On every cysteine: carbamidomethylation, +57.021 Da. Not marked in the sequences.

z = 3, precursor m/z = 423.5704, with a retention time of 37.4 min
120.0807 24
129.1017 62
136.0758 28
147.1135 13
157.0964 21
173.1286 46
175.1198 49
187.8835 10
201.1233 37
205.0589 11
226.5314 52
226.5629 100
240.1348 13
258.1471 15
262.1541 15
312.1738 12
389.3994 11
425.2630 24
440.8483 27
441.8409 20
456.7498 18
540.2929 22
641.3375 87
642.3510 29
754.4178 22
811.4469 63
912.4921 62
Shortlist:
1. LSGVTGITDLHR, probability 99%
Elemental formula: C54H93N17O18
Intensity explained: 62%
Backbone bonds with an ion: 10 of 11
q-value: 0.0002
Order taken from the database: L1-S2
Peak identities: 129.10 int. GV-CO | 157.10 int. GV | 173.13 a2 | 175.12 y1 | 201.12 b2 | 240.13 b3-H2O | 258.15 b3 | 312.17 y2 | 425.26 y3 | 456.75 y8(2+) | 540.29 y4 | 641.34 y5 | 754.42 y6 | 811.45 y7 | 912.49 y8

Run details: This sample is of Fomitopsis pinicola origin. The protein sample was treated with trypsin for digestion. The data come from Orbitrap Exploris 480.